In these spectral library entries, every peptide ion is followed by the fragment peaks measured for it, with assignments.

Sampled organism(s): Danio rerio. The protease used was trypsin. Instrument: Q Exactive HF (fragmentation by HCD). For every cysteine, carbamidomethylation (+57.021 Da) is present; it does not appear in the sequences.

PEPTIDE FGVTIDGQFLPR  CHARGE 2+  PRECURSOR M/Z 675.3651
(159.078, 232)
(159.091, 999)
(187.144, 233)
(194.258, 201)
(201.124, 238)
(205.097, 210) b2
(217.083, 342)
(272.173, 399) y2
(274.117, 257)
(298.558, 186)
(303.976, 851)
(328.526, 184)
(364.150, 438)
(466.955, 164)
(480.921, 169)
(539.986, 184)
(625.785, 214)
(639.354, 217)
(691.148, 315)
(717.399, 224) y6
(730.369, 183)
(832.429, 760) y7
(871.443, 360)
(872.455, 433)
(874.449, 226)
(945.513, 416) y8
(1046.558, 592) y9
(1146.562, 236)
Confidence in the match: very high

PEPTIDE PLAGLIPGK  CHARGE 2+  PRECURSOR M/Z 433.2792
(140.330, 65)
(140.851, 68)
(147.113, 92) y1
(149.024, 104)
(165.048, 82)
(183.149, 644) a2
(193.036, 210)
(204.134, 127) y2
(211.144, 257) b2
(217.783, 129)
(217.809, 485)
(242.151, 112) internal LAG
(269.059, 598)
(301.187, 999) y3
(303.979, 110)
(327.238, 116)
(401.794, 66)
(441.594, 62)
(452.292, 134) b5
(536.584, 62)
(584.370, 110) y6
(655.418, 330) y7
(656.316, 122)
(680.341, 82)
(768.496, 113) y8
Confidence in the match: very high

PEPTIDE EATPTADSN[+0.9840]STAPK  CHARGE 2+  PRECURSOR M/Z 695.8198
(173.093, 160) a2
(183.077, 120) b2-H2O
(199.107, 152) internal TP
(201.086, 229) b2
(224.172, 111)
(244.165, 155) y2
(284.125, 247) b3-H2O
(293.090, 123)
(302.136, 214) b3
(303.990, 539)
(385.177, 143)
(483.498, 121)
(545.260, 999) y11^2
(586.766, 234) y12-H2O^2
(595.776, 278) y12^2
(689.645, 186)
(689.763, 189)
(705.342, 160) y7
(820.366, 415) y8
(869.408, 211)
(891.409, 465) y9
(992.456, 217) y10
(1089.508, 867) y11
(1090.524, 314)
(1190.582, 124)
Confidence in the match: high